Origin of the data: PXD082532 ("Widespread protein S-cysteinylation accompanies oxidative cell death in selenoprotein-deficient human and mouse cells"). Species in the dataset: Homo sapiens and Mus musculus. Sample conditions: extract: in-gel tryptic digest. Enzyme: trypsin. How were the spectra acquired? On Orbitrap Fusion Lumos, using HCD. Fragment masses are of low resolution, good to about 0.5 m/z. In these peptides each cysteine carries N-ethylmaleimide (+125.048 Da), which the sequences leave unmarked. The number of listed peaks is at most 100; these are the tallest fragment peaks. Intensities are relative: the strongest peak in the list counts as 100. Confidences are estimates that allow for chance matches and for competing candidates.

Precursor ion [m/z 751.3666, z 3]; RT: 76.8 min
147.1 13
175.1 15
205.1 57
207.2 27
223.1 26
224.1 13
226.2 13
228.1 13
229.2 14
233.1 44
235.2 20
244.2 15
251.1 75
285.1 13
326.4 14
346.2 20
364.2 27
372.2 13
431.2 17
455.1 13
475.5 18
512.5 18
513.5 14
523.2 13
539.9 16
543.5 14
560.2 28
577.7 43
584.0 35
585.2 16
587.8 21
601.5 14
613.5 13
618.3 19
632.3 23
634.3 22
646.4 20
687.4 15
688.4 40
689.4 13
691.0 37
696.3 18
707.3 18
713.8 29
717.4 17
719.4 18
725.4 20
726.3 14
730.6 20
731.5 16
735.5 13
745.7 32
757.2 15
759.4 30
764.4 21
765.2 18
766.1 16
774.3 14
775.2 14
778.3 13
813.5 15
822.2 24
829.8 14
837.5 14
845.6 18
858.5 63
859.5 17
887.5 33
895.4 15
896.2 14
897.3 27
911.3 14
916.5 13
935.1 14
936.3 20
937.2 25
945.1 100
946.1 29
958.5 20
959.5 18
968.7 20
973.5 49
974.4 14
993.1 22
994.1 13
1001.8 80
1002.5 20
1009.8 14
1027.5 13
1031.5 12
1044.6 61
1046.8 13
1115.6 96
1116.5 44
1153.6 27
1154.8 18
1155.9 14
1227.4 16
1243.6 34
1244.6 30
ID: (+42.01)-AHIVFDFHQAADGIQEQQR
Posterior probability: 0.40
What each peak is:
m/z 175.1: y1
m/z 223.1: a2
m/z 233.1: b2-H2O
m/z 251.1: b2
m/z 346.2: b3-H2O
m/z 364.2: b3
m/z 431.2: y3
m/z 560.2: y4
m/z 688.4: y5
m/z 689.4: y5 M+1
m/z 691.0: y12^2+
m/z 707.3: b6-H2O
m/z 725.4: b6
m/z 745.7: precursor-H2O^3+
m/z 764.4: y13^2+
m/z 822.2: y14^2+
m/z 858.5: y7
m/z 859.5: y7 M+1
m/z 895.4: y15^2+
m/z 945.1: y16^2+
m/z 973.5: y8
m/z 974.4: y8 M+1
m/z 1001.8: y17^2+
m/z 1044.6: y9
m/z 1115.6: y10
m/z 1116.5: y10 M+1
m/z 1243.6: y11
m/z 1244.6: y11 M+1